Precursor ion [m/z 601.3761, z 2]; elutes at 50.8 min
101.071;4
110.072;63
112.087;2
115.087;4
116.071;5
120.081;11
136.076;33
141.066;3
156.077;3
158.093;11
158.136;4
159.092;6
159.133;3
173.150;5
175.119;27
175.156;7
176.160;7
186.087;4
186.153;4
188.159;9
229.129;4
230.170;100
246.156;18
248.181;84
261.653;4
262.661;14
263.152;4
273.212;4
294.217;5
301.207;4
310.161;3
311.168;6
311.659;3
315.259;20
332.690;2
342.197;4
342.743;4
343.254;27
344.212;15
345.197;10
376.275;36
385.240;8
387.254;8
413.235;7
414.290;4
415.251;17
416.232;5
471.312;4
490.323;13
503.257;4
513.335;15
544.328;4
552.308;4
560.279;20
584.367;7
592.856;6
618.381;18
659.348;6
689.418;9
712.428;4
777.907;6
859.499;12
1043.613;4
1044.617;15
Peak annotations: 376.275 -> y1, 513.335 -> y2, 584.367 -> y3, 712.428 -> y5, 859.499 -> y6, 343.254 -> b1, 490.323 -> b2, 618.381 -> b4, 689.418 -> b5, 315.259 -> a1, 110.072 -> imm. H, 120.081 -> imm. F, 230.170 -> intact tag
Call: (+229.16)-LFGAAHK(+229.16)
Conf.: high, 98%
Chemical formula: C51[13C]8H94N12[15N]2O12; Precursor mass error: -0.7 ppm; Bond coverage: 5 of 6; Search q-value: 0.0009; Source protein: Large ribosomal subunit protein uL23m (Mrpl23, A0A1B0GSZ9); Residues: 2-8; Taxon: Mus musculus

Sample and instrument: The sample comes from Mus musculus. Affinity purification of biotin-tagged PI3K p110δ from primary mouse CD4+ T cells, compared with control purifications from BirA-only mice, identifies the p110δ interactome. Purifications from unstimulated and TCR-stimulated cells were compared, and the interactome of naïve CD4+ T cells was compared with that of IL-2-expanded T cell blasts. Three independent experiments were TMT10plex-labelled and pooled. Conditions of this sample: material: CD4+ T cell blasts; extract: streptavidin affinity purification; mixed: p110δ-AviTag vs control pull-down, unstimulated vs TCR-stimulated. Protease for the digest: trypsin. Acquired on Q Exactive Plus with HCD.